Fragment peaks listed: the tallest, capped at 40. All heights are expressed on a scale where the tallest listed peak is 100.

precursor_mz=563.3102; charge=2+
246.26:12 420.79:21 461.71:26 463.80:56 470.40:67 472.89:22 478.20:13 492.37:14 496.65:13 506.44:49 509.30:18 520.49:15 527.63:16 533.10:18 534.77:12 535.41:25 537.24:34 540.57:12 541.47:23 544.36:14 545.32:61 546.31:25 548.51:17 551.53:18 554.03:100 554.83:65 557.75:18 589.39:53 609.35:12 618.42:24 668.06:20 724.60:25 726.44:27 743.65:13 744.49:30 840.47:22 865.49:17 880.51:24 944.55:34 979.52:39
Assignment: ADVNHPFVVK (0.99)
Molecular formula: C52H80N14O14; Matched intensity: 38%; Bond coverage: 7 of 9; Specificity: one end was not made by the enzyme
Fragment assignments: 246.26 (y2 +VK) | 492.37 (y4 +FV) | 589.39 (y5 +P) | 726.44 (y6 +H) | 840.47 (y7 +N) | 420.79 (y7²⁺) | 470.40 (y8²⁺ +V) | 537.24 (b5) | 880.51 (b8 +PFV) | 979.52 (b9 +V) | 509.30 (a5) | 554.03 (p-H2O²⁺)

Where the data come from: The sample: run type: standard; material: synthetic tryptic peptide pool. The spectra come from Orbitrap Fusion ETD, and fragmentation was by CID. MS2 resolution: low (0.5 m/z tolerance). No biological sample was used; the peptides were synthesised.